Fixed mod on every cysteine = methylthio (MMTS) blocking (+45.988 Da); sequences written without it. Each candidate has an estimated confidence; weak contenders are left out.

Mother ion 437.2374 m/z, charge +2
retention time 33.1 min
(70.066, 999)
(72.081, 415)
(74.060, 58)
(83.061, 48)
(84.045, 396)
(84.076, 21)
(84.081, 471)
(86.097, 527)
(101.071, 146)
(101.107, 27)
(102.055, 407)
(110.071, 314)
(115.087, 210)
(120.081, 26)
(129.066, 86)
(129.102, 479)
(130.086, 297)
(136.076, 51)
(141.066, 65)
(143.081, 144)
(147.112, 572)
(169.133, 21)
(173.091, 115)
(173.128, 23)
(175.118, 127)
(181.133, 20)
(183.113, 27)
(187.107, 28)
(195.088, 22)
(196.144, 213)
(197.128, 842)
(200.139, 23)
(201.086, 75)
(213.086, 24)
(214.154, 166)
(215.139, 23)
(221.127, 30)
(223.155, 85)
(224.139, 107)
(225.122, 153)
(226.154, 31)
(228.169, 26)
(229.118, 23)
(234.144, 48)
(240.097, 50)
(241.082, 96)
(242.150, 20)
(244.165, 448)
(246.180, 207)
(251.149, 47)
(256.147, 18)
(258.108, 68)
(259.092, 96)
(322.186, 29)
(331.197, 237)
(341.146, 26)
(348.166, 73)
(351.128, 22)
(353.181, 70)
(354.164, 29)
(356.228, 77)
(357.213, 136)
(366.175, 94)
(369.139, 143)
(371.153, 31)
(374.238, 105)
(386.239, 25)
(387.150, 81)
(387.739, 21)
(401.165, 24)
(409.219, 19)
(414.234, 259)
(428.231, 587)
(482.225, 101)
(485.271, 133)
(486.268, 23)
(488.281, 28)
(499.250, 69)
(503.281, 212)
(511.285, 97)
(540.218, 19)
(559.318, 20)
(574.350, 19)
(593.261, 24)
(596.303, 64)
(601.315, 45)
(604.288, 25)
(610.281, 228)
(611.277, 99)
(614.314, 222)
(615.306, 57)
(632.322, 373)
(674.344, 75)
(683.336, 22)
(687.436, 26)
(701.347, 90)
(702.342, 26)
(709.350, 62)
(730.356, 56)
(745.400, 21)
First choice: QLEEQVK
Match probability: 0.99
Next best: none found
Modified residues: none | Elemental formula: C37H64N10O14 | Calculated monoisotopic mass: 872.4603 Da | Mass error: -0.1 ppm | Explained intensity: 52% | Backbone bonds with an ion: 6 of 6 | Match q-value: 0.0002 | Protein: Protein LDB19 (LDB19, Q12502) | Position in protein: 348-354 | Organism: Saccharomyces cerevisiae
Identified fragments: Imm-V 72.081, Imm-E-H2O 84.045, Imm-K-NH3 84.081, Imm-L/I 86.097, a1 101.071, Imm-K 101.107, Imm-E 102.055, y1-H2O 129.102, y1-NH3 130.086, y1 147.112, a2 214.154, b2-H2O 224.139, b2-NH3 225.122, y2-H2O 228.169, b2 242.150, y2 246.180, b3-H2O 353.181, b3-NH3 354.164, y3-H2O 356.228, y3-NH3 357.213, internal-EEQ-H2O 369.139, y3 374.238, internal-EEQ 387.150, precursor-H2O(2+) 428.231, b4-H2O 482.225, y4-H2O 485.271, y4 503.281, b5-H2O 610.281, y5-H2O 614.314, y5 632.322, b6-H2O 709.350, y6 745.400

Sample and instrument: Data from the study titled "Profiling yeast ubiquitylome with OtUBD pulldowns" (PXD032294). Source organism: Saccharomyces cerevisiae. Protease for the digest: trypsin. Note that the instrument was Q Exactive.